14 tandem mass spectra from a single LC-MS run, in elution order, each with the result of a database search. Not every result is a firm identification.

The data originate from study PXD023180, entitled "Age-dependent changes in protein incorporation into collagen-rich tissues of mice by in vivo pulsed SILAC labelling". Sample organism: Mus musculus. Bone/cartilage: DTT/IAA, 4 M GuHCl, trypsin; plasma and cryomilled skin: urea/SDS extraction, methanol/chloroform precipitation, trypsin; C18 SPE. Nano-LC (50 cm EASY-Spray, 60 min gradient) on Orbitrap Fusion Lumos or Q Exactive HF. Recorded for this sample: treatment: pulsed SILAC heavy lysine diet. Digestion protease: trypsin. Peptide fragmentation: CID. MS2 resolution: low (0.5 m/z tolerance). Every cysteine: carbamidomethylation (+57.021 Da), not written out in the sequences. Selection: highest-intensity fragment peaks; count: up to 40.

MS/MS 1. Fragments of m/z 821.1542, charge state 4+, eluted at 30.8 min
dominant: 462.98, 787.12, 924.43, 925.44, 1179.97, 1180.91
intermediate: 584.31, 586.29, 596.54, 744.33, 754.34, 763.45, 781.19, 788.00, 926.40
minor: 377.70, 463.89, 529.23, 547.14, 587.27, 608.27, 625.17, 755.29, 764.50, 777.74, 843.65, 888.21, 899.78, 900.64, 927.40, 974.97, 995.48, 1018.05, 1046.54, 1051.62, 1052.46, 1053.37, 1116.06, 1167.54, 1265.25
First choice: AGERGLP[Oxidation]GPP[Oxidation]GAVGPAGKDGEAGAQGAP[Oxidation]GPAGPAGER
Conf.: very low, 25%
Also possible: none
Observed mass: 3280.588 Da
Identified fragments: y5 529.23, y6 586.29, y10 924.43, y10²⁺ 462.98, y11 995.48, y12 1052.46, b6 584.31, b13²⁺ 596.54, b14²⁺ 625.17, b24²⁺ 1051.62, b25³⁺ 744.33, b26³⁺ 763.45, b27²⁺ 1179.97, b27³⁺ 787.12, y8 or b8 754.34, y6 M+1 587.27, y10 M+1 925.44, y12 M+1 1053.37

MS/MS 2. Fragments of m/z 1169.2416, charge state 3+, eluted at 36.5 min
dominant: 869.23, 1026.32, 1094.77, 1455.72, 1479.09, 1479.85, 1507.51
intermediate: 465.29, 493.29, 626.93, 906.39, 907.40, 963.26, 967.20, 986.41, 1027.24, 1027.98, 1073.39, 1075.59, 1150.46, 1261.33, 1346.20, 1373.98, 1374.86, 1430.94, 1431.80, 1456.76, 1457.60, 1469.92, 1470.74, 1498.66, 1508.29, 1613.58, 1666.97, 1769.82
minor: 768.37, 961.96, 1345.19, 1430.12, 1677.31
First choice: GPAGPIGPP[Oxidation]GPAGQP[Oxidation]GDKGEGGSP[Oxidation]GLP[Oxidation]GIAGPRGGP[Oxidation]GER
Conf.: very low, 35%
Also possible: none
Observed mass: 3504.703 Da
Identified fragments: y13²⁺ 626.93, y16²⁺ 768.37, y19²⁺ 869.23, y21²⁺ 961.96, y22²⁺ 1026.32, y27²⁺ 1261.33, y29²⁺ 1345.19, y30²⁺ 1373.98, y31²⁺ 1430.12, y32²⁺ 1479.09, y33²⁺ 1507.51, y38³⁺ 1150.46, b6 493.29, b17 1455.72, b20 1769.82, y32-H2O²⁺ 1469.92, a6 465.29, y32³⁺ or b23²⁺ 986.41, b17 M+1 1456.76

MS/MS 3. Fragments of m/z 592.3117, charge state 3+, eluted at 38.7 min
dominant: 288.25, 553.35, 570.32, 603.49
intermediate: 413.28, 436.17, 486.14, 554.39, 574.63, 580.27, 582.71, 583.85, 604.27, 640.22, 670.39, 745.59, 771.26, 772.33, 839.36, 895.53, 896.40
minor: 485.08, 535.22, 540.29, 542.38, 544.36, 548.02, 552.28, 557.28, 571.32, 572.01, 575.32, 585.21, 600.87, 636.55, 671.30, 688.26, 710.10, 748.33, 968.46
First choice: DGLNGLP[Oxidation]GPIGPP[Oxidation]GP[Oxidation]RGR
Conf.: very low, 15%
Also possible: DGLNGLP[Oxidation]GPIGP[Oxidation]P[Oxidation]GPRGR (very low, 15%)
The doubt is over which residue is modified.
Observed mass: 1773.913 Da
Identified fragments (top candidate): y8²⁺ 413.28, y12²⁺ 603.49, y14²⁺ 688.26, y15²⁺ 745.59, y16³⁺ 535.22, b6 570.32, y5-H2O 540.29, b6-H2O 552.28, a6 542.38, b6 M+1 571.32

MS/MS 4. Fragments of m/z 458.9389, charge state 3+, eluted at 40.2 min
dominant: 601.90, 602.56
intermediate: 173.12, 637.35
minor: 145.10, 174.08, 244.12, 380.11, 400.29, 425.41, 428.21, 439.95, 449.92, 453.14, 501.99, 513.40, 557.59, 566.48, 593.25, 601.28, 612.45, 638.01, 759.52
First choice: TAAENEFVLLK[Label:13C(6)]K[Label:13C(6)]
Conf.: very high, 99%
Also possible: none
Mods: a heavy SILAC label on K11 and a heavy SILAC label on K12 | Monoisotopic mass: 1373.7957 Da | Precursor error: -0.6 ppm | Explained intensity: 63% | Observed mass: 1373.795 Da
Identified fragments: y3 400.29, y4 513.40, y5 612.45, y6 759.52, y8²⁺ 501.99, y9²⁺ 566.48, y10²⁺ 601.90, y11²⁺ 637.35, b2 173.12, b3 244.12, a2 145.10, precursor-H2O³⁺ 453.14

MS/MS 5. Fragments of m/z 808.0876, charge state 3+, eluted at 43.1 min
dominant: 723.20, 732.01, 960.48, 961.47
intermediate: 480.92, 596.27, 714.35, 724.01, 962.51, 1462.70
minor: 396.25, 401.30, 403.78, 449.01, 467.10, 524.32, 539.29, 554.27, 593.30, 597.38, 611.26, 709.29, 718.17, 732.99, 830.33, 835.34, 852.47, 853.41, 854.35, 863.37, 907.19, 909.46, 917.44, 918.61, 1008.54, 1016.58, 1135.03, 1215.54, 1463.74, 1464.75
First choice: GPPGSAGSPGKDGLNGLPGPIGPP[Oxidation]GPR
Conf.: very low, 35%
Also possible: none
Observed mass: 2421.241 Da
Identified fragments: y5 539.29, y6 596.27, y7 709.29, y8²⁺ 403.78, y9 863.37, y10 960.48, y10²⁺ 480.92, y25²⁺ 1135.03, b5 396.25, b6 467.10, b8 611.26, b12 1008.54, b17 1462.70, b17²⁺ 732.01, b8-H2O 593.30, b17-H2O²⁺ or b17-NH3²⁺ 723.20, y6 M+1 597.38, y10 M+1 961.47, b17 M+1 1463.74

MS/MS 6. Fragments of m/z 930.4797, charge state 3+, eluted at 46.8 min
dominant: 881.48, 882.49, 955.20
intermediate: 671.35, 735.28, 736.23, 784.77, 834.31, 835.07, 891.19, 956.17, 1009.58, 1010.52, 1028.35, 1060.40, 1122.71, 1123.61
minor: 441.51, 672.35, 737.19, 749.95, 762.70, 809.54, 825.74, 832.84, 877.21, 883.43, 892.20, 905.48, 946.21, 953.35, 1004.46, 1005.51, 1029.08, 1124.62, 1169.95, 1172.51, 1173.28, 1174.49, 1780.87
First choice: GEAGHP[Oxidation]GLP[Oxidation]GPP[Oxidation]GPP[Oxidation]GEVIQPLPIQASR
Conf.: very low, 35%
Also possible: none
Observed mass: 2788.417 Da
Identified fragments: y6 671.35, y8 881.48, y8²⁺ 441.51, y9 1009.58, y10 1122.71, y15²⁺ 809.54, y20²⁺ 1028.35, y23²⁺ 1169.95, b8 735.28, b10 905.48, b13 1172.51, b17²⁺ 784.77, b18²⁺ 834.31, b19 1780.87, b19²⁺ 891.19, b20²⁺ 955.20, b22²⁺ 1060.40, y6 M+1 672.35, b8 M+1 736.23, y8 M+1 882.49, y9 M+1 1010.52, y10 M+1 1123.61

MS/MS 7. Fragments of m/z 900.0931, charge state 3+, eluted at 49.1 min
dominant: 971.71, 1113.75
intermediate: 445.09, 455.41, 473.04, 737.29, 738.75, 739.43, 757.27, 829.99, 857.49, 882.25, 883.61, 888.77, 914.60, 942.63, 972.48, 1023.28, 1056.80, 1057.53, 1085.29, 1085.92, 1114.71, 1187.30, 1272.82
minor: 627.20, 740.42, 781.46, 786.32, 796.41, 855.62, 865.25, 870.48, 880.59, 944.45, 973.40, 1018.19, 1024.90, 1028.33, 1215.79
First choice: GPGGGFGGGIGGGIGGGR[Methyl]GFGGGGFGGGYGGGGR
Conf.: very low, 30%
Also possible: none
Observed mass: 2697.257 Da
Identified fragments: y9 737.29, y22²⁺ 914.60, y24²⁺ 971.71, y25²⁺ 1028.33, y26²⁺ 1056.80, y27²⁺ 1085.29, y28²⁺ 1113.75, y29²⁺ 1187.30, y30²⁺ 1215.79, y32²⁺ 1272.82, b6 473.04, b10 757.27, b9-NH3 627.20, b10-H2O 739.43, b11-H2O 796.41, b23-H2O²⁺ 870.48, a11 786.32

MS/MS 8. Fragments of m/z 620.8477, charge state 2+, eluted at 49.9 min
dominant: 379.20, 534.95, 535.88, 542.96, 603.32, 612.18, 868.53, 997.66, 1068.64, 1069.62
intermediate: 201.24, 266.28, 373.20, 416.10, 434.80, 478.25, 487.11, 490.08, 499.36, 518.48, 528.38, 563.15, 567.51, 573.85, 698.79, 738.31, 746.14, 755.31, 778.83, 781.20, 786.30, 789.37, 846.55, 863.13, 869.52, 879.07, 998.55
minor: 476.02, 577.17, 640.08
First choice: TAAENEFVLLK[Label:13C(6)]
Conf.: very high, 99%
Also possible: none
Mods: a heavy SILAC label on K11 | Monoisotopic mass: 1239.6806 Da | Precursor error: +0.2 ppm | Explained intensity: 58% | Observed mass: 1239.681 Da
Identified fragments: y2 266.28, y3 379.20, y4 478.25, y7 868.53, y7²⁺ 434.80, y8 997.66, y8²⁺ 499.36, y9 1068.64, y9²⁺ 534.95, b4 373.20, b5 487.11, precursor-H2O²⁺ 612.18, y7 M+1 869.52, y8 M+1 998.55, y9 M+1 1069.62

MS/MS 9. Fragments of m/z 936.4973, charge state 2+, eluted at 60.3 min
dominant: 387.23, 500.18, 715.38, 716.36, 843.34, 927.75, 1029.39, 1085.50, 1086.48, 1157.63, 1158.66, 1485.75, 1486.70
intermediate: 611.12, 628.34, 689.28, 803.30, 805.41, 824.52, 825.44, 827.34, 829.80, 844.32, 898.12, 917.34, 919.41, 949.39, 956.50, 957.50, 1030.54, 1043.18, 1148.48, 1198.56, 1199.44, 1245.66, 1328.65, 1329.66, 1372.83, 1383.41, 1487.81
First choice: VFQGLEIELQSQLSM[Oxidation]K[Label:13C(6)]
Conf.: very high, 99%
Also possible: none
Mods: oxidation on M15 and a heavy SILAC label on K16 | Monoisotopic mass: 1870.9806 Da | Precursor error: -0.3 ppm | Explained intensity: 72% | Observed mass: 1870.980 Da
Identified fragments: y3 387.23, y4 500.18, y5 628.34, y6 715.38, y7 843.34, y8 956.50, y9 1085.50, y10 1198.56, b9 1029.39, b10 1157.63, b12 1372.83, b13 1485.75, y7-H2O 825.44, precursor-H2O²⁺ 927.75, y6 M+1 716.36, y7 M+1 844.32, y8 M+1 957.50, b9 M+1 1030.54, y9 M+1 1086.48, b10 M+1 1158.66, y10 M+1 1199.44, b13 M+1 1486.70

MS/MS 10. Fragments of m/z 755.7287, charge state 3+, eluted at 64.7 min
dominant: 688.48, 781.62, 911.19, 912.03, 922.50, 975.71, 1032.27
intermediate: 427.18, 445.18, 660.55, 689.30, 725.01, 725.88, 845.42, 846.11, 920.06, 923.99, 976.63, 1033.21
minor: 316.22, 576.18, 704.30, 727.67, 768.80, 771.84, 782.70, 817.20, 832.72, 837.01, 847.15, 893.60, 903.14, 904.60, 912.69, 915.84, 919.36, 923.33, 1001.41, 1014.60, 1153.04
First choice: SDLEMQIESLNEELAYLK[Label:13C(6)]K[Label:13C(6)]
Conf.: high, 90%
Also possible: none
Mods: a heavy SILAC label on K18 and a heavy SILAC label on K19 | Monoisotopic mass: 2264.1649 Da | Precursor error: -0.3 ppm | Explained intensity: 52% | Species: Mus musculus | Observed mass: 2264.164 Da
Identified fragments: y11²⁺ 660.55, y12²⁺ 725.01, y13²⁺ 781.62, y14²⁺ 845.42, y15²⁺ 911.19, y16²⁺ 975.71, y17²⁺ 1032.27, y17³⁺ 688.48, b3 316.22, b4 445.18, b5 576.18, b6 704.30, b7 817.20, b4-H2O 427.18

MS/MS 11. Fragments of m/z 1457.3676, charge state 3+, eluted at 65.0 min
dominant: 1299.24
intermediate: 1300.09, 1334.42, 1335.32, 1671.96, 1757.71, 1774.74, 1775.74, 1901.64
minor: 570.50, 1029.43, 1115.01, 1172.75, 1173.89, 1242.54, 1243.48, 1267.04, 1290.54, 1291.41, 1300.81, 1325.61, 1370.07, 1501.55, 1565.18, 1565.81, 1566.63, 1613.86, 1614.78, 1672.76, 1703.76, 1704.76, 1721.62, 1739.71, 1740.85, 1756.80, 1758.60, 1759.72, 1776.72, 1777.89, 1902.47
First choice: DLQNVSTGDVNVEM[Oxidation]NAAPGVDLTQLLNNMRNQYEQLAEK with a sodium ion in place of a proton (+21.982 Da) (unlocalised)
Conf.: very low, 35%
Also possible: DLQNVSTGDVNVEMNAAP[Oxidation]GVDLTQLLNNMRNQYEQLAEK and a sodium ion in place of a proton (+21.982 Da), position not fixed by the fragments (very low, 5%)
The doubt is over which residue is modified.
Observed mass: 4369.081 Da
Identified fragments (top candidate): y10 1300.81, y23²⁺ 1334.42, y24²⁺ 1370.07, y27²⁺ 1565.18, b10 1029.43, b12 1242.54, b16 1703.76, b17 1774.74, b24²⁺ 1243.48, b30²⁺ 1613.86, b17-H2O 1756.80, b17-NH3 1757.71, b17-NH3 M+1 1758.60

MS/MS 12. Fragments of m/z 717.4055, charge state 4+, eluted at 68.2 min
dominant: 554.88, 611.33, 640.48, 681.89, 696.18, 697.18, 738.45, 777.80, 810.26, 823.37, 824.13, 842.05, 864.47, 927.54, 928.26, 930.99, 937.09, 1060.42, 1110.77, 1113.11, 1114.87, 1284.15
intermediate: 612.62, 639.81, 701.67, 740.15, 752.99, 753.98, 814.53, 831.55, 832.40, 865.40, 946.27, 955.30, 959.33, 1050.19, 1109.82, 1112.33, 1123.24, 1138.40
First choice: SALSGHLETVILGLLK[Label:13C(6)]TPAQYDASELK[Label:13C(6)]
Conf.: high, 90%
Also possible: none
Mods: a heavy SILAC label on K16 and a heavy SILAC label on K27 | Monoisotopic mass: 2865.5890 Da | Precursor error: +1.3 ppm | Explained intensity: 27% | Species: Mus musculus | Observed mass: 2865.593 Da
Identified fragments: y7 831.55, y8 959.33, y12²⁺ 681.89, y13²⁺ 738.45, y15²⁺ 823.37, b11²⁺ 554.88, b12²⁺ 611.33, b13²⁺ 639.81, b15²⁺ 752.99, y15-H2O²⁺ or y7-NH3 814.53

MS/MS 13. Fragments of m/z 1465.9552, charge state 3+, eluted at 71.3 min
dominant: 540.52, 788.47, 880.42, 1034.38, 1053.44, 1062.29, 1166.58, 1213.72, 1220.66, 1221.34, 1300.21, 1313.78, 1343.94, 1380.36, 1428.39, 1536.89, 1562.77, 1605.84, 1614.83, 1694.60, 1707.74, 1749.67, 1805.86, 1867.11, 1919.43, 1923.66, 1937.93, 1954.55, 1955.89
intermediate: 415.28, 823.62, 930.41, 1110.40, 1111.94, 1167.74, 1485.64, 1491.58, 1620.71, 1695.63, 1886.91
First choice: LN[Deamidated]MQAGANEDDYYDGAWCAEDESQTQWIEVDTRRTTR
Conf.: very low, 35%
Also possible: LNMQAGANEDDYYDGAWCAEDESQTQWIEVDTRRTTR isolated at M+1 (very low, 10%); LNMQ[Deamidated]AGANEDDYYDGAWCAEDESQTQWIEVDTRRTTR (very low, 10%)
The extra dalton could be deamidation or an isotope peak.
Observed mass: 4394.844 Da
Identified fragments (top candidate): y32²⁺ 1919.43, y33²⁺ 1954.55, y36³⁺ 1428.39, b9 930.41, y27-H2O³⁺ 1111.94

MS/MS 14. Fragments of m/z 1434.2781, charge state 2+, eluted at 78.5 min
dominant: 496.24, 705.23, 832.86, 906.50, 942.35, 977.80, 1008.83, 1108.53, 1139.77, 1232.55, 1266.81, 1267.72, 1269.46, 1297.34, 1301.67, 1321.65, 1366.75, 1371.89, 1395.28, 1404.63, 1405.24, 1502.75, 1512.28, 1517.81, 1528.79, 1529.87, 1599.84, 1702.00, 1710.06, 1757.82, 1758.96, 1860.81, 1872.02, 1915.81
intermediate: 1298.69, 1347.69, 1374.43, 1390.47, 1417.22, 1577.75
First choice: SGDAPITVQQLGTAYVSATTGAVATALGLK[Label:13C(6)]
Conf.: high, 90%
Also possible: none
Mods: a heavy SILAC label on K30 | Monoisotopic mass: 2866.5383 Da | Precursor error: +1.2 ppm | Explained intensity: 48% | Species: Mus musculus | Observed mass: 2866.542 Da
Identified fragments: y10 906.50, y12 1108.53, y14 1266.81, y16 1528.79, y17 1599.84, y19 1757.82, y26²⁺ 1269.46, y29²⁺ 1390.47, b15 1502.75, b19 1860.81, y15-H2O 1347.69, b14-H2O 1321.65, y14 M+1 1267.72, y16 M+1 1529.87, y19 M+1 1758.96